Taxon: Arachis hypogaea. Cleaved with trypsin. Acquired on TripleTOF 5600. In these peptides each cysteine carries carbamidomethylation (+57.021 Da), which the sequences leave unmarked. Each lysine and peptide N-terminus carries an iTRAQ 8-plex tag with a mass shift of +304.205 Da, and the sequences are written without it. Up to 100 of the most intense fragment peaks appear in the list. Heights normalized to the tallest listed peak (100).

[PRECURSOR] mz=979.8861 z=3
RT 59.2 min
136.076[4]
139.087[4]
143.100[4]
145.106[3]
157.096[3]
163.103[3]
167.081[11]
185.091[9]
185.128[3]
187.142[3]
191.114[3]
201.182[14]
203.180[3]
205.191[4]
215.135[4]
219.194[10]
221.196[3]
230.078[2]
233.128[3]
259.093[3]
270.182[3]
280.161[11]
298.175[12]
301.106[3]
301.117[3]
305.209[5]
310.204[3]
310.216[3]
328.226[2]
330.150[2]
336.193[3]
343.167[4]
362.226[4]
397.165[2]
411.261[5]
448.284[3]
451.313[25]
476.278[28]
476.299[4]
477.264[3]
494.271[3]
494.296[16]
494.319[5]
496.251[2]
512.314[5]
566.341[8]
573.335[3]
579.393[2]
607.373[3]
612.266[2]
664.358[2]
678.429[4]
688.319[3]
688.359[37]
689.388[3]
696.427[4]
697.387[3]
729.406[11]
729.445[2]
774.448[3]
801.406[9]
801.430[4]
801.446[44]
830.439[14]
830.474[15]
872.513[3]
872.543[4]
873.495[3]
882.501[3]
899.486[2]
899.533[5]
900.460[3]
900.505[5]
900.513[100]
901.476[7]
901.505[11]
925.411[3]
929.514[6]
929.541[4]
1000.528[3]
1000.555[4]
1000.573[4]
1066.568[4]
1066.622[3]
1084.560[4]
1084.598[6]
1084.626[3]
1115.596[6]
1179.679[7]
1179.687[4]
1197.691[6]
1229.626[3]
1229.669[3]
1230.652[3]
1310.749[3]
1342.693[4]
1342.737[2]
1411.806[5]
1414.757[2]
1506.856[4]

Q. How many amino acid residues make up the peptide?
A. It has 22 residues.

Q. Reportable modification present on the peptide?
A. No modification to report.

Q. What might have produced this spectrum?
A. GNPDLVPSLLTLALNDAVTYDK (prob. 99%)

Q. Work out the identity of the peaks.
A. 900.513 (b6+), 801.446 (b5+), 688.359 (b4+), 476.278 (b2+), 451.313 (y1+), 298.175 (internal-PSL), 729.406 (y3+), 167.081 (internal-PS-H2O), 185.091 (internal-PS), 566.341 (y2+), 1179.679 (b9-H2O+), 1084.598 (b8+), 1197.691 (b9+), 929.514 (y5+), 1115.596 (y7+), 411.261 (internal-PSLL), 1411.806 (b11+), 136.076 (imm(Y)), 1066.568 (b8-H2O+), 1000.555 (y6+), 1506.856 (b12-H2O+), 882.501 (b6-H2O+), 157.096 (internal-PS-CO), 448.284 (a2+), 185.128 (internal-LA), 573.335 (b3+), 301.117 (internal-NDA), 872.513 (a6+), 1229.626 (y8+), 1310.749 (b10+), 230.078 (internal-ND), 1342.737 (y9+), 328.226 (internal-LLT)

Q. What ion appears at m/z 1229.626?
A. m/z 1229.626 is identified as y8+, representing the last 8 residues (NDAVTYDK), charge 1+.

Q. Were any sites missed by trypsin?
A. None were missed.

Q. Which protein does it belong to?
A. Thylakoid lumenal 29 kDa protein, chloroplastic (Ahy_B07g086175, A0A444Y967), residues 113 to 134; it is shared, with other genes numbering 1.

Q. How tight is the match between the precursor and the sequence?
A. The error is +1.5 ppm, given a calculated m/z of 979.8846.